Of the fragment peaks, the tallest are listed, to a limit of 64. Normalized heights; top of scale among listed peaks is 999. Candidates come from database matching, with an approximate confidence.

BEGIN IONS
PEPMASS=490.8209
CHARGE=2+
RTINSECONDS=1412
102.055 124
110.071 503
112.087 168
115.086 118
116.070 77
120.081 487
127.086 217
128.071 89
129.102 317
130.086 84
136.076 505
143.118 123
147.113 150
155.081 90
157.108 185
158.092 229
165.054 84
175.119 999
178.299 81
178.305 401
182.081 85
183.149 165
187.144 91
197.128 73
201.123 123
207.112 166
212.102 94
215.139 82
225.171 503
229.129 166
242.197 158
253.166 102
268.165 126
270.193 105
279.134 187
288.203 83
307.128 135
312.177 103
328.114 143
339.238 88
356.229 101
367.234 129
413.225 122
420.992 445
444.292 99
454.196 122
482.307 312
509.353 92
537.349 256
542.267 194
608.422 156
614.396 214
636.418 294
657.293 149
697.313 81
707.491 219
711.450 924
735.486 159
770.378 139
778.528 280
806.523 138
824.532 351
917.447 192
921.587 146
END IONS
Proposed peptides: {"RLPGIVVAR": "near certain, 99%"}
Molecular formula: C44H81N15O10
Theoretical neutral mass: 979.6291 Da
Precursor mass error: -1.9 ppm
Explained intensity: 45%
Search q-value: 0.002
Neutral mass: 979.627 Da
Fragment matches: 175.119: y1+ | 711.450: y7+ | 824.532: y8+ | 482.307: p-NH3++ | 636.418: b6+ | 778.528: a8+ | 537.349: b5+ | 158.092: y1-NH3+ | 707.491: a7+ | 614.396: y6+ | 157.108: y1-H2O+ | 112.087: R-NH3 immonium | 229.129: y2-NH3+ | 735.486: b7+ | 242.197: a2+ | 608.422: a6+ | 806.523: b8+ | 367.234: int. PGIV | 268.165: int. LPG | 270.193: b2+ | 253.166: b2-NH3+ | 356.229: y7++ | 444.292: y4+ | 509.353: a5+

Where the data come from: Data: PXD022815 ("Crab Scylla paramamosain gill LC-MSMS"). The sample was obtained from Scylla paramamosain. Enzymatic digestion was performed using trypsin. Spectra were acquired by HCD fragmentation; the instrument was Orbitrap Fusion Lumos.